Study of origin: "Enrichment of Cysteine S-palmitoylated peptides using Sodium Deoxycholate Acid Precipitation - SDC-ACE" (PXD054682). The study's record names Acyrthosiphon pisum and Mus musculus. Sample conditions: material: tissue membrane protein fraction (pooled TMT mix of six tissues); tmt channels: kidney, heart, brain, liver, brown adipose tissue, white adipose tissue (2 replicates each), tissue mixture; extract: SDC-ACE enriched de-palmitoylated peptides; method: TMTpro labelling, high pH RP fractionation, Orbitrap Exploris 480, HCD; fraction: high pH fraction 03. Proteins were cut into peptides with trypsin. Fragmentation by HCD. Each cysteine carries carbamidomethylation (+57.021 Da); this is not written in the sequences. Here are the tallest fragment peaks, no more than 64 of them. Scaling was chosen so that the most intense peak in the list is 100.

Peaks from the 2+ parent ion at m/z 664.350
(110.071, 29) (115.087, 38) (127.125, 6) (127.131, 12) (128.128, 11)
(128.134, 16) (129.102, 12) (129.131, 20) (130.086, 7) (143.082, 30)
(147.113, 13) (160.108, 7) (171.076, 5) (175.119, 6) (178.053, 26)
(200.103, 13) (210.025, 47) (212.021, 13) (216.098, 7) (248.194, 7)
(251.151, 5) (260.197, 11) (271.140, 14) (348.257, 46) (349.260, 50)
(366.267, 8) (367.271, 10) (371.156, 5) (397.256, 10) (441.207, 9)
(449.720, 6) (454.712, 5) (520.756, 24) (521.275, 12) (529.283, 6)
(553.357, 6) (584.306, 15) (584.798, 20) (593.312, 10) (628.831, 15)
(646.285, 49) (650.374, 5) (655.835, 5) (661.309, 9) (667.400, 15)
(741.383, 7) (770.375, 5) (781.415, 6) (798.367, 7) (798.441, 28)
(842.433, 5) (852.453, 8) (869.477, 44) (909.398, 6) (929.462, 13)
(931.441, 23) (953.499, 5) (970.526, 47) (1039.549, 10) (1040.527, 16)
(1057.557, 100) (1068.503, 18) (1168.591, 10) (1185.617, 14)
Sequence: AAQSTAMNRHIK [confident]
Mods: none; Formula: C54H94N20O17S; Monoisotopic mass: 1326.6827 Da; Backbone bonds with an ion: 11 of 11; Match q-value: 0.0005; Protein match: Vesicle-fusing ATPase (Nsf, P46460); Taxon: Mus musculus; Precursor neutral mass: 1326.685 Da; Residues the ladder does not order: none
Marked peaks: 110.071 -> imm. H | 115.087 -> a2+ | 129.102 -> y1-H2O+ | 130.086 -> y1-NH3+ | 143.082 -> b2+ | 147.113 -> y1+ | 200.103 -> int. AQ | 216.098 -> int. QS | 251.151 -> int. HI | 260.197 -> y2+ | 271.140 -> b3+ | 397.256 -> y3+ | 441.207 -> b5-H2O+ | 529.283 -> y9++ | 553.357 -> y4+ | 584.306 -> y10-H2O++ | 584.798 -> y10-NH3++ | 593.312 -> y10++ | 628.831 -> y11++ | 650.374 -> y5-NH3+ | 655.835 -> parent-NH3++ | 667.400 -> y5+ | 781.415 -> y6-NH3+ | 798.441 -> y6+ | 852.453 -> y7-NH3+ | 869.477 -> y7+ | 931.441 -> b9+ | 953.499 -> y8-NH3+ | 970.526 -> y8+ | 1039.549 -> y9-H2O+ | 1040.527 -> y9-NH3+ | 1057.557 -> y9+ | 1068.503 -> b10+ | 1168.591 -> y10-NH3+ | 1185.617 -> y10+